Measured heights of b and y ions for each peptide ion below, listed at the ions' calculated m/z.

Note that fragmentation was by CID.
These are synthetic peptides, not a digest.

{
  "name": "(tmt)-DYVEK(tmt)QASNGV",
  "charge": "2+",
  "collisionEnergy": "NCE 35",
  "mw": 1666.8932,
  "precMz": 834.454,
  "msms": [
  {"mz": 1493.8000, "intensity": 6.0, "label": "b9+"},
  {"mz": 1379.7571, "intensity": 2.0, "label": "b8+"},
  {"mz": 1323.7106, "intensity": 24.0, "label": "y10+"},
  {"mz": 1292.7251, "intensity": 4.0, "label": "b7+"},
  {"mz": 1221.6880, "intensity": 7.0, "label": "b6+"},
  {"mz": 1160.6472, "intensity": 12.0, "label": "y9+"},
  {"mz": 1093.6294, "intensity": 8.0, "label": "b5+"},
  {"mz": 1061.5789, "intensity": 22.0, "label": "y8+"},
  {"mz": 932.5363, "intensity": 32.0, "label": "y7+"},
  {"mz": 775.9144, "intensity": 64.0, "label": "b10++"},
  {"mz": 747.4036, "intensity": 100.0, "label": "b9++"},
  {"mz": 736.3715, "intensity": 30.0, "label": "b4+"},
  {"mz": 690.3822, "intensity": 46.0, "label": "b8++"},
  {"mz": 646.8661, "intensity": 62.0, "label": "b7++"},
  {"mz": 611.3476, "intensity": 59.0, "label": "b6++"},
  {"mz": 607.3289, "intensity": 17.0, "label": "b3+"},
  {"mz": 580.8273, "intensity": 1.0, "label": "y9++"},
  {"mz": 547.3184, "intensity": 17.0, "label": "b5++"},
  {"mz": 508.2605, "intensity": 20.0, "label": "b2+"},
  {"mz": 345.1971, "intensity": 27.0, "label": "b1+"}
]
}

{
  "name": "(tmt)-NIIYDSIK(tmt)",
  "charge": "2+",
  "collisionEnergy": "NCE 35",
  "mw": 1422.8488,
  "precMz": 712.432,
  "msms": [
  {"mz": 1080.6503, "intensity": 11.0, "label": "y7+"},
  {"mz": 1048.5876, "intensity": 7.0, "label": "b7+"},
  {"mz": 967.5662, "intensity": 34.0, "label": "y6+"},
  {"mz": 935.5035, "intensity": 8.0, "label": "b6+"},
  {"mz": 854.4821, "intensity": 39.0, "label": "y5+"},
  {"mz": 848.4716, "intensity": 91.0, "label": "b5+"},
  {"mz": 733.4446, "intensity": 10.0, "label": "b4+"},
  {"mz": 691.4188, "intensity": 18.0, "label": "y4+"},
  {"mz": 576.3918, "intensity": 100.0, "label": "y3+"},
  {"mz": 570.3813, "intensity": 34.0, "label": "b3+"},
  {"mz": 489.3598, "intensity": 6.0, "label": "y2+"},
  {"mz": 457.2972, "intensity": 34.0, "label": "b2+"},
  {"mz": 376.2757, "intensity": 22.0, "label": "y1+"},
  {"mz": 344.2131, "intensity": 24.0, "label": "b1+"}
]
}

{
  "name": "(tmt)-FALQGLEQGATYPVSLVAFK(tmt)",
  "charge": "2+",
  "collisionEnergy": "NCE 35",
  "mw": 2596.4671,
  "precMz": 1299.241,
  "msms": [
  {"mz": 1909.0632, "intensity": 19.0, "label": "y16+"},
  {"mz": 1905.0320, "intensity": 7.0, "label": "b16+"},
  {"mz": 1852.0417, "intensity": 4.0, "label": "y15+"},
  {"mz": 1791.9479, "intensity": 5.0, "label": "b15+"},
  {"mz": 1738.9578, "intensity": 16.0, "label": "y14+"},
  {"mz": 1704.9159, "intensity": 18.0, "label": "b14+"},
  {"mz": 1609.9152, "intensity": 22.0, "label": "y13+"},
  {"mz": 1605.8474, "intensity": 2.0, "label": "b13+"},
  {"mz": 1508.7947, "intensity": 51.0, "label": "b12+"},
  {"mz": 1481.8566, "intensity": 38.0, "label": "y12+"},
  {"mz": 1424.8351, "intensity": 12.0, "label": "y11+"},
  {"mz": 1353.7980, "intensity": 26.0, "label": "y10+"},
  {"mz": 1345.7313, "intensity": 31.0, "label": "b11+"},
  {"mz": 1252.7502, "intensity": 29.0, "label": "y9+"},
  {"mz": 1244.6836, "intensity": 36.0, "label": "b10+"},
  {"mz": 1173.6465, "intensity": 18.0, "label": "b9+"},
  {"mz": 1116.6251, "intensity": 35.0, "label": "b8+"},
  {"mz": 1089.6869, "intensity": 100.0, "label": "y8+"},
  {"mz": 1075.6066, "intensity": 1.0, "label": "y18++"},
  {"mz": 1019.0645, "intensity": 1.0, "label": "y17++"},
  {"mz": 992.6342, "intensity": 3.0, "label": "y7+"},
  {"mz": 988.5665, "intensity": 41.0, "label": "b7+"},
  {"mz": 893.5658, "intensity": 28.0, "label": "y6+"},
  {"mz": 869.9825, "intensity": 3.0, "label": "y14++"},
  {"mz": 859.5239, "intensity": 26.0, "label": "b6+"},
  {"mz": 806.5338, "intensity": 10.0, "label": "y5+"},
  {"mz": 805.4612, "intensity": 1.0, "label": "y13++"},
  {"mz": 746.4398, "intensity": 22.0, "label": "b5+"},
  {"mz": 693.4497, "intensity": 17.0, "label": "y4+"},
  {"mz": 689.4184, "intensity": 29.0, "label": "b4+"},
  {"mz": 594.3813, "intensity": 45.0, "label": "y3+"},
  {"mz": 561.3598, "intensity": 18.0, "label": "b3+"},
  {"mz": 523.3442, "intensity": 27.0, "label": "y2+"},
  {"mz": 448.2757, "intensity": 14.0, "label": "b2+"},
  {"mz": 377.2386, "intensity": 6.0, "label": "b1+"},
  {"mz": 376.2757, "intensity": 9.0, "label": "y1+"}
]
}

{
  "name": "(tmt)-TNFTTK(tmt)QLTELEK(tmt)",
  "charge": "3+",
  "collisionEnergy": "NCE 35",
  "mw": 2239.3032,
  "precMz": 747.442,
  "msms": [
  {"mz": 1735.9995, "intensity": 2.0, "label": "b11+"},
  {"mz": 1622.9154, "intensity": 2.0, "label": "b10+"},
  {"mz": 1493.8728, "intensity": 2.0, "label": "b9+"},
  {"mz": 1392.8251, "intensity": 3.0, "label": "b8+"},
  {"mz": 1279.7411, "intensity": 2.0, "label": "b7+"},
  {"mz": 1151.6825, "intensity": 3.0, "label": "b6+"},
  {"mz": 1089.6353, "intensity": 16.0, "label": "y7+"},
  {"mz": 961.5767, "intensity": 30.0, "label": "y6+"},
  {"mz": 955.5536, "intensity": 56.0, "label": "y12++"},
  {"mz": 933.0247, "intensity": 46.0, "label": "b12++"},
  {"mz": 898.5321, "intensity": 15.0, "label": "y11++"},
  {"mz": 868.5034, "intensity": 29.0, "label": "b11++"},
  {"mz": 848.4927, "intensity": 71.0, "label": "y5+"},
  {"mz": 824.9979, "intensity": 33.0, "label": "y10++"},
  {"mz": 811.9614, "intensity": 66.0, "label": "b10++"},
  {"mz": 794.4246, "intensity": 9.0, "label": "b5+"},
  {"mz": 774.4741, "intensity": 17.0, "label": "y9++"},
  {"mz": 723.9503, "intensity": 21.0, "label": "y8++"},
  {"mz": 696.9162, "intensity": 79.0, "label": "b8++"},
  {"mz": 693.3769, "intensity": 26.0, "label": "b4+"},
  {"mz": 640.3741, "intensity": 77.0, "label": "b7++"},
  {"mz": 618.4024, "intensity": 100.0, "label": "y3+"},
  {"mz": 592.3292, "intensity": 16.0, "label": "b3+"},
  {"mz": 576.3448, "intensity": 53.0, "label": "b6++"},
  {"mz": 505.3183, "intensity": 39.0, "label": "y2+"},
  {"mz": 445.2608, "intensity": 11.0, "label": "b2+"},
  {"mz": 376.2757, "intensity": 49.0, "label": "y1+"},
  {"mz": 331.2179, "intensity": 12.0, "label": "b1+"}
]
}

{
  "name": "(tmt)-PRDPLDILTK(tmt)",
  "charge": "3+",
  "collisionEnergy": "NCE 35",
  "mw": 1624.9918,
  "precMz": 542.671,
  "msms": [
  {"mz": 1036.5989, "intensity": 3.0, "label": "b7+"},
  {"mz": 1028.6553, "intensity": 7.0, "label": "y7+"},
  {"mz": 923.5148, "intensity": 4.0, "label": "b6+"},
  {"mz": 818.5185, "intensity": 3.0, "label": "y5+"},
  {"mz": 808.4879, "intensity": 1.0, "label": "b5+"},
  {"mz": 703.4915, "intensity": 37.0, "label": "y4+"},
  {"mz": 625.8690, "intensity": 5.0, "label": "b9++"},
  {"mz": 598.3510, "intensity": 3.0, "label": "b3+"},
  {"mz": 590.4075, "intensity": 15.0, "label": "y3+"},
  {"mz": 575.3451, "intensity": 16.0, "label": "b8++"},
  {"mz": 518.8030, "intensity": 20.0, "label": "b7++"},
  {"mz": 514.8313, "intensity": 4.0, "label": "y7++"},
  {"mz": 477.3234, "intensity": 33.0, "label": "y2+"},
  {"mz": 462.2610, "intensity": 100.0, "label": "b6++"},
  {"mz": 404.7476, "intensity": 5.0, "label": "b5++"},
  {"mz": 376.2757, "intensity": 10.0, "label": "y1+"},
  {"mz": 299.6791, "intensity": 29.0, "label": "b3++"},
  {"mz": 242.1657, "intensity": 2.0, "label": "b2++"}
]
}

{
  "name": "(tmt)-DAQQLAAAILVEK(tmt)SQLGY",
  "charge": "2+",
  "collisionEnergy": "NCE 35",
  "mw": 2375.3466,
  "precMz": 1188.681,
  "msms": [
  {"mz": 1961.1270, "intensity": 4.0, "label": "y16+"},
  {"mz": 1897.1158, "intensity": 1.0, "label": "b14+"},
  {"mz": 1833.0684, "intensity": 7.0, "label": "y15+"},
  {"mz": 1810.0839, "intensity": 1.0, "label": "b13+"},
  {"mz": 1705.0098, "intensity": 13.0, "label": "y14+"},
  {"mz": 1591.9257, "intensity": 35.0, "label": "y13+"},
  {"mz": 1520.8885, "intensity": 39.0, "label": "y12+"},
  {"mz": 1452.8259, "intensity": 16.0, "label": "b12+"},
  {"mz": 1449.8514, "intensity": 37.0, "label": "y11+"},
  {"mz": 1378.8143, "intensity": 32.0, "label": "y10+"},
  {"mz": 1323.7833, "intensity": 20.0, "label": "b11+"},
  {"mz": 1265.7302, "intensity": 64.0, "label": "y9+"},
  {"mz": 1224.7150, "intensity": 33.0, "label": "b10+"},
  {"mz": 1152.6462, "intensity": 37.0, "label": "y8+"},
  {"mz": 1111.6309, "intensity": 71.0, "label": "b9+"},
  {"mz": 1098.1437, "intensity": 56.0, "label": "b17++"},
  {"mz": 1069.6329, "intensity": 100.0, "label": "b16++"},
  {"mz": 1053.5778, "intensity": 46.0, "label": "y7+"},
  {"mz": 1013.0909, "intensity": 85.0, "label": "b15++"},
  {"mz": 998.5468, "intensity": 87.0, "label": "b8+"},
  {"mz": 981.0671, "intensity": 1.0, "label": "y16++"},
  {"mz": 949.0616, "intensity": 29.0, "label": "b14++"},
  {"mz": 927.5097, "intensity": 64.0, "label": "b7+"},
  {"mz": 924.5352, "intensity": 34.0, "label": "y6+"},
  {"mz": 905.5456, "intensity": 46.0, "label": "b13++"},
  {"mz": 856.4726, "intensity": 63.0, "label": "b6+"},
  {"mz": 785.4355, "intensity": 47.0, "label": "b5+"},
  {"mz": 672.3514, "intensity": 44.0, "label": "b4+"},
  {"mz": 544.2928, "intensity": 18.0, "label": "b3+"},
  {"mz": 416.2343, "intensity": 6.0, "label": "b2+"},
  {"mz": 345.1971, "intensity": 7.0, "label": "b1+"}
]
}

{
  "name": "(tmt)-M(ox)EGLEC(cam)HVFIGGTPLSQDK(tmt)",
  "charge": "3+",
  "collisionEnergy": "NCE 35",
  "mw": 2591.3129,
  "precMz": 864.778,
  "msms": [
  {"mz": 1676.7974, "intensity": 1.0, "label": "b13+"},
  {"mz": 1490.8416, "intensity": 3.0, "label": "y12+"},
  {"mz": 1461.7068, "intensity": 1.0, "label": "b10+"},
  {"mz": 1391.7732, "intensity": 22.0, "label": "y11+"},
  {"mz": 1348.6227, "intensity": 1.0, "label": "b9+"},
  {"mz": 1244.7048, "intensity": 18.0, "label": "y10+"},
  {"mz": 1201.5543, "intensity": 6.0, "label": "b8+"},
  {"mz": 1131.6207, "intensity": 67.0, "label": "y9+"},
  {"mz": 1109.0295, "intensity": 14.0, "label": "b18++"},
  {"mz": 1102.4858, "intensity": 7.0, "label": "b7+"},
  {"mz": 1074.5992, "intensity": 23.0, "label": "y8+"},
  {"mz": 1051.5160, "intensity": 4.0, "label": "b17++"},
  {"mz": 1044.0433, "intensity": 3.0, "label": "y17++"},
  {"mz": 1017.5778, "intensity": 10.0, "label": "y7+"},
  {"mz": 987.4868, "intensity": 3.0, "label": "b16++"},
  {"mz": 965.4269, "intensity": 16.0, "label": "b6+"},
  {"mz": 943.9708, "intensity": 8.0, "label": "b15++"},
  {"mz": 916.5301, "intensity": 99.0, "label": "y6+"},
  {"mz": 894.4692, "intensity": 6.0, "label": "y14++"},
  {"mz": 887.4287, "intensity": 2.0, "label": "b14++"},
  {"mz": 838.9023, "intensity": 38.0, "label": "b13++"},
  {"mz": 819.4774, "intensity": 7.0, "label": "y5+"},
  {"mz": 814.4539, "intensity": 7.0, "label": "y13++"},
  {"mz": 805.3963, "intensity": 15.0, "label": "b5+"},
  {"mz": 788.3785, "intensity": 16.0, "label": "b12++"},
  {"mz": 759.8677, "intensity": 32.0, "label": "b11++"},
  {"mz": 745.9244, "intensity": 3.0, "label": "y12++"},
  {"mz": 731.3571, "intensity": 48.0, "label": "b10++"},
  {"mz": 706.3933, "intensity": 15.0, "label": "y4+"},
  {"mz": 696.3903, "intensity": 2.0, "label": "y11++"},
  {"mz": 676.3537, "intensity": 16.0, "label": "b4+"},
  {"mz": 674.8150, "intensity": 100.0, "label": "b9++"},
  {"mz": 622.8560, "intensity": 3.0, "label": "y10++"},
  {"mz": 619.3613, "intensity": 7.0, "label": "y3+"},
  {"mz": 601.2808, "intensity": 80.0, "label": "b8++"},
  {"mz": 563.2697, "intensity": 2.0, "label": "b3+"},
  {"mz": 551.7466, "intensity": 44.0, "label": "b7++"},
  {"mz": 537.8033, "intensity": 26.0, "label": "y8++"},
  {"mz": 509.2925, "intensity": 1.0, "label": "y7++"},
  {"mz": 506.2482, "intensity": 14.0, "label": "b2+"},
  {"mz": 491.3027, "intensity": 4.0, "label": "y2+"},
  {"mz": 458.7687, "intensity": 7.0, "label": "y6++"},
  {"mz": 377.2056, "intensity": 3.0, "label": "b1+"},
  {"mz": 376.2757, "intensity": 16.0, "label": "y1+"}
]
}

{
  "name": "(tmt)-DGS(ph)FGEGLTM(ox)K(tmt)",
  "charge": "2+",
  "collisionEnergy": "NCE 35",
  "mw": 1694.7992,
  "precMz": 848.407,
  "msms": [
  {"mz": 1351.6166, "intensity": 30.0, "label": "y10+"},
  {"mz": 1320.5381, "intensity": 16.0, "label": "b10+"},
  {"mz": 1294.5952, "intensity": 2.0, "label": "y9+"},
  {"mz": 1173.5027, "intensity": 2.0, "label": "b9+"},
  {"mz": 1127.5968, "intensity": 100.0, "label": "y8+"},
  {"mz": 1072.4550, "intensity": 20.0, "label": "b8+"},
  {"mz": 980.5284, "intensity": 38.0, "label": "y7+"},
  {"mz": 959.3709, "intensity": 11.0, "label": "b7+"},
  {"mz": 923.5070, "intensity": 9.0, "label": "y6+"},
  {"mz": 902.3494, "intensity": 70.0, "label": "b6+"},
  {"mz": 794.4644, "intensity": 96.0, "label": "y5+"},
  {"mz": 773.3068, "intensity": 19.0, "label": "b5+"},
  {"mz": 737.4429, "intensity": 16.0, "label": "y4+"},
  {"mz": 716.2854, "intensity": 7.0, "label": "b4+"},
  {"mz": 676.3120, "intensity": 6.0, "label": "y10++"},
  {"mz": 647.8012, "intensity": 1.0, "label": "y9++"},
  {"mz": 624.3588, "intensity": 28.0, "label": "y3+"},
  {"mz": 569.2170, "intensity": 11.0, "label": "b3+"},
  {"mz": 564.3021, "intensity": 2.0, "label": "y8++"},
  {"mz": 523.3112, "intensity": 14.0, "label": "y2+"},
  {"mz": 490.7679, "intensity": 4.0, "label": "y7++"},
  {"mz": 402.2186, "intensity": 15.0, "label": "b2+"},
  {"mz": 397.7358, "intensity": 1.0, "label": "y5++"},
  {"mz": 376.2757, "intensity": 52.0, "label": "y1+"},
  {"mz": 345.1971, "intensity": 67.0, "label": "b1+"}
]
}

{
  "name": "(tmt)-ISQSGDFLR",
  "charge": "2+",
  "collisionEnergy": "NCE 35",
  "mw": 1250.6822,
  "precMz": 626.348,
  "msms": [
  {"mz": 1077.5778, "intensity": 14.0, "label": "b8+"},
  {"mz": 964.4937, "intensity": 19.0, "label": "b7+"},
  {"mz": 909.4424, "intensity": 32.0, "label": "y8+"},
  {"mz": 822.4105, "intensity": 4.0, "label": "y7+"},
  {"mz": 817.4253, "intensity": 100.0, "label": "b6+"},
  {"mz": 702.3984, "intensity": 3.0, "label": "b5+"},
  {"mz": 694.3519, "intensity": 6.0, "label": "y6+"},
  {"mz": 645.3769, "intensity": 4.0, "label": "b4+"},
  {"mz": 607.3198, "intensity": 2.0, "label": "y5+"},
  {"mz": 558.3448, "intensity": 8.0, "label": "b3+"},
  {"mz": 435.2714, "intensity": 86.0, "label": "y3+"},
  {"mz": 430.2863, "intensity": 5.0, "label": "b2+"},
  {"mz": 343.2543, "intensity": 14.0, "label": "b1+"},
  {"mz": 288.2030, "intensity": 1.0, "label": "y2+"}
]
}

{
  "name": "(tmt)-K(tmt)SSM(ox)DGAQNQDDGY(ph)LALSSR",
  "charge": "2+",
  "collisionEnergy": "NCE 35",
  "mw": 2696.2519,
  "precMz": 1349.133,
  "msms": [
  {"mz": 1789.7389, "intensity": 2.0, "label": "y16+"},
  {"mz": 1751.8270, "intensity": 64.0, "label": "b12+"},
  {"mz": 1674.7119, "intensity": 84.0, "label": "y15+"},
  {"mz": 1636.8000, "intensity": 32.0, "label": "b11+"},
  {"mz": 1617.6904, "intensity": 2.0, "label": "y14+"},
  {"mz": 1521.7732, "intensity": 4.0, "label": "b10+"},
  {"mz": 1418.5947, "intensity": 6.0, "label": "y12+"},
  {"mz": 1393.7146, "intensity": 3.0, "label": "b9+"},
  {"mz": 1304.5519, "intensity": 1.0, "label": "y11+"},
  {"mz": 1279.6716, "intensity": 8.0, "label": "b8+"},
  {"mz": 1262.0774, "intensity": 7.0, "label": "b19++"},
  {"mz": 1176.4933, "intensity": 5.0, "label": "y10+"},
  {"mz": 1175.0453, "intensity": 2.0, "label": "b17++"},
  {"mz": 1151.6130, "intensity": 5.0, "label": "b7+"},
  {"mz": 1080.5759, "intensity": 2.0, "label": "b6+"},
  {"mz": 1061.4663, "intensity": 45.0, "label": "y9+"},
  {"mz": 1026.4427, "intensity": 2.0, "label": "b14++"},
  {"mz": 1023.5545, "intensity": 99.0, "label": "b5+"},
  {"mz": 946.4394, "intensity": 100.0, "label": "y8+"},
  {"mz": 908.5276, "intensity": 3.0, "label": "b4+"},
  {"mz": 889.4179, "intensity": 1.0, "label": "y7+"},
  {"mz": 876.4172, "intensity": 2.0, "label": "b12++"},
  {"mz": 818.9037, "intensity": 1.0, "label": "b11++"},
  {"mz": 761.4922, "intensity": 2.0, "label": "b3+"},
  {"mz": 674.4601, "intensity": 4.0, "label": "b2+"},
  {"mz": 646.3882, "intensity": 4.0, "label": "y6+"},
  {"mz": 588.7502, "intensity": 1.0, "label": "y10++"},
  {"mz": 587.4281, "intensity": 9.0, "label": "b1+"},
  {"mz": 533.3042, "intensity": 4.0, "label": "y5+"},
  {"mz": 462.2671, "intensity": 3.0, "label": "y4+"}
]
}

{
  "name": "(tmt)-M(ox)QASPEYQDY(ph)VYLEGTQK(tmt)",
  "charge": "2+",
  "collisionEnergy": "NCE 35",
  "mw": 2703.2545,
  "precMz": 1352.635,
  "msms": [
  {"mz": 1944.8829, "intensity": 26.0, "label": "y13+"},
  {"mz": 1913.8230, "intensity": 19.0, "label": "b13+"},
  {"mz": 1815.8403, "intensity": 48.0, "label": "y12+"},
  {"mz": 1800.7389, "intensity": 17.0, "label": "b12+"},
  {"mz": 1652.7770, "intensity": 1.0, "label": "y11+"},
  {"mz": 1637.6757, "intensity": 29.0, "label": "b11+"},
  {"mz": 1538.6072, "intensity": 12.0, "label": "b10+"},
  {"mz": 1524.7185, "intensity": 31.0, "label": "y10+"},
  {"mz": 1409.6915, "intensity": 89.0, "label": "y9+"},
  {"mz": 1295.5775, "intensity": 99.0, "label": "b9+"},
  {"mz": 1180.5505, "intensity": 23.0, "label": "b8+"},
  {"mz": 1166.6619, "intensity": 26.0, "label": "y8+"},
  {"mz": 1100.5061, "intensity": 3.0, "label": "y16++"},
  {"mz": 1067.5934, "intensity": 83.0, "label": "y7+"},
  {"mz": 1064.9875, "intensity": 4.0, "label": "y15++"},
  {"mz": 1052.4921, "intensity": 21.0, "label": "b7+"},
  {"mz": 972.9451, "intensity": 4.0, "label": "y13++"},
  {"mz": 908.4238, "intensity": 1.0, "label": "y12++"},
  {"mz": 904.5301, "intensity": 50.0, "label": "y6+"},
  {"mz": 889.4287, "intensity": 36.0, "label": "b6+"},
  {"mz": 826.8922, "intensity": 10.0, "label": "y11++"},
  {"mz": 791.4460, "intensity": 54.0, "label": "y5+"},
  {"mz": 762.8629, "intensity": 1.0, "label": "y10++"},
  {"mz": 760.3861, "intensity": 6.0, "label": "b5+"},
  {"mz": 705.3494, "intensity": 1.0, "label": "y9++"},
  {"mz": 663.3333, "intensity": 81.0, "label": "b4+"},
  {"mz": 662.4034, "intensity": 100.0, "label": "y4+"},
  {"mz": 605.3820, "intensity": 11.0, "label": "y3+"},
  {"mz": 576.3013, "intensity": 22.0, "label": "b3+"},
  {"mz": 505.2642, "intensity": 13.0, "label": "b2+"},
  {"mz": 504.3343, "intensity": 17.0, "label": "y2+"},
  {"mz": 377.2056, "intensity": 2.0, "label": "b1+"},
  {"mz": 376.2757, "intensity": 4.0, "label": "y1+"}
]
}